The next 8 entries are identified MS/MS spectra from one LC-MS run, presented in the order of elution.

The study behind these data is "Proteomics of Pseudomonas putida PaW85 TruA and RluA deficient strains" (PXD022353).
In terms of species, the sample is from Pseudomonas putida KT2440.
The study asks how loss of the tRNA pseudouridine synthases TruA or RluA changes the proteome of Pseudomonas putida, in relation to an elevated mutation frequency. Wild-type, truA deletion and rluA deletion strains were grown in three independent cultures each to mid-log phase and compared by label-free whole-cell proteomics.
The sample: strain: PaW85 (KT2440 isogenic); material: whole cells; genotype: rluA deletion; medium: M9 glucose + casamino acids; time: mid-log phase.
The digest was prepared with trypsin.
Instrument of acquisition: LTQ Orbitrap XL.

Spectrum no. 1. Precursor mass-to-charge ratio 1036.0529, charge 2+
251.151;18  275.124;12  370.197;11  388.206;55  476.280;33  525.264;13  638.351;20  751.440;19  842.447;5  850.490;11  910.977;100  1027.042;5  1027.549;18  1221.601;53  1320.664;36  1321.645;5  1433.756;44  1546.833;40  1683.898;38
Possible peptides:
* IHHHLLVGENTKTDSITR | 0.90
Bonds covered: 7 of 17
Taxon: Pseudomonas putida
What each peak is: y(4) 476.280, y(11) 1221.601, y(12) 1320.664, y(13) 1433.756, y(14) 1546.833, y(15) 1683.898, y(15)²⁺ 842.447, y(16)²⁺ 910.977, b(2) 251.151, b(3) 388.206, b(4) 525.264, b(5) 638.351, b(6) 751.440, b(7) 850.490, b(3)-H2O 370.197, precursor-H2O²⁺ 1027.042, precursor-NH3²⁺ 1027.549, HH internal 275.124

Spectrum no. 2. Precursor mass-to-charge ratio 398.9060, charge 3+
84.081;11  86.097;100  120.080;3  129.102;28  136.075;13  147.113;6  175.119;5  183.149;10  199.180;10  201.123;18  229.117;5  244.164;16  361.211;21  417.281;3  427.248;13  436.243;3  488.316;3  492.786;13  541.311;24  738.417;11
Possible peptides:
* IPLLRPC(cam)TPK | 0.99
Bonds covered: 5 of 9
Taxon: Pseudomonas putida
What each peak is: y(1) 147.113, y(2) 244.164, y(7)²⁺ 436.243, y(8)²⁺ 492.786, y(9)²⁺ 541.311, y(9)³⁺ 361.211, y(1)-H2O 129.102, a(2) 183.149, K-NH3 immonium 84.081, L/I immonium 86.097

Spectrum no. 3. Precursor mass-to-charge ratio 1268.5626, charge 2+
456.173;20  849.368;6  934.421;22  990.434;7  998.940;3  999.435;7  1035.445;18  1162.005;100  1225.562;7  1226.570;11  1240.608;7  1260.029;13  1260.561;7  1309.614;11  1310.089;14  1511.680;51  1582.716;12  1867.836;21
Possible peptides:
* NVPNDEPGMAPHEIWSNESQER | 0.90
Bonds covered: 7 of 21
Taxon: Pseudomonas putida
What each peak is: y(7) 849.368, y(8) 1035.445, y(12) 1511.680, y(13) 1582.716, y(16) 1867.836, y(16)²⁺ 934.421, y(17)²⁺ 998.940, y(20)²⁺ 1162.005, y(17)-NH3²⁺ 990.434, PNDE internal 456.173, y(17)²⁺ iso1 999.435

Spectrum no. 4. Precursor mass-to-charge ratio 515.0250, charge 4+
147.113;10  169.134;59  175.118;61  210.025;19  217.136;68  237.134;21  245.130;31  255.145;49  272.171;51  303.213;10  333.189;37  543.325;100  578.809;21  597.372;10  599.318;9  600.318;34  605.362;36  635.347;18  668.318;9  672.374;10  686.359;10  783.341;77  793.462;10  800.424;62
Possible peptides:
* FDGNAAVLLNNKQEPIGTR | 0.90
Bonds covered: 7 of 18
Taxon: Pseudomonas putida
What each peak is: y(1) 175.118, y(3) 333.189, y(5) 543.325, y(5)²⁺ 272.171, y(6) 672.374, y(7) 800.424, y(10)²⁺ 578.809, y(11)²⁺ 635.347

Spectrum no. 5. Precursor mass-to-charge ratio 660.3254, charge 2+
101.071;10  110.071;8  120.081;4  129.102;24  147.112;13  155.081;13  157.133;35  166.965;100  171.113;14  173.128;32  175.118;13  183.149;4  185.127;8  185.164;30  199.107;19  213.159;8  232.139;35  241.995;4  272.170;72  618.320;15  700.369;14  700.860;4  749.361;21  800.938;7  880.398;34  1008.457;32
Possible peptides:
* TPIQMMATVDGR | 0.99
Bonds covered: 7 of 11
Taxon: Pseudomonas putida
What each peak is: y(1) 175.118, y(2) 232.139, y(6) 618.320, y(7) 749.361, y(8) 880.398, y(9) 1008.457, b(2) 199.107, a(2) 171.113, Q immonium 101.071

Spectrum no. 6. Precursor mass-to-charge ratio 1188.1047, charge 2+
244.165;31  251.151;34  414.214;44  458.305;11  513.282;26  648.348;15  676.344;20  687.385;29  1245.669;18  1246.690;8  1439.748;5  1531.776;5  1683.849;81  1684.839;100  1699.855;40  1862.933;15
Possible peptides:
* LHYVYPYPNVDDVIPLMAAGK | 0.90
Bonds covered: 6 of 20
Taxon: Pseudomonas putida
What each peak is: y(7) 687.385, y(14) 1439.748, y(17) 1862.933, b(2) 251.151, b(3) 414.214, b(4) 513.282, b(5) 676.344, a(5) 648.348

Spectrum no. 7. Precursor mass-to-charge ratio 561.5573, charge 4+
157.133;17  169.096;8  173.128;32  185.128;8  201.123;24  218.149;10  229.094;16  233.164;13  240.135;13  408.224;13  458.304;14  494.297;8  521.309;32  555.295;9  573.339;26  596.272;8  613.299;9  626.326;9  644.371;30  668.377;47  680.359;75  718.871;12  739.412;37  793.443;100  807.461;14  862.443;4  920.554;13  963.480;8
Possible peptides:
* IPAPAAFAPSSLNNVLGEYLAK | 0.90
Bonds covered: 7 of 21
Taxon: Pseudomonas putida
What each peak is: y(2) 218.149, y(4) 494.297, y(6) 680.359, y(7) 793.443, b(6) 521.309, b(7) 668.377, b(8) 739.412, y(2)-NH3 201.123, LA-CO internal 157.133, PA internal 169.096, LA internal 185.128, NN internal 229.094, APA internal 240.135, PAPAA internal 408.224, PAPAAF internal 555.295

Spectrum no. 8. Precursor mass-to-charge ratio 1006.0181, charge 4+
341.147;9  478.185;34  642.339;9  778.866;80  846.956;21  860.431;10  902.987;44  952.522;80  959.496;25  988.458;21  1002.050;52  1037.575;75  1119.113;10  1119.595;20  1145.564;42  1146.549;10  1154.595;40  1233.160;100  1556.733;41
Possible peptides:
* AVADVIRYEHPQIQAIVVAYLDPDQAGEVLSNFDHK | 0.90
Bonds covered: 10 of 35
Taxon: Pseudomonas putida
What each peak is: y(7) 860.431, y(8) 959.496, y(10) 1145.564, y(14) 1556.733, y(14)²⁺ 778.866, b(10) 1154.595, b(16)²⁺ 902.987, b(17)²⁺ 952.522, b(18)²⁺ 1002.050, b(19)²⁺ 1037.575, b(20)²⁺ 1119.113, b(22)²⁺ 1233.160, PDQ internal 341.147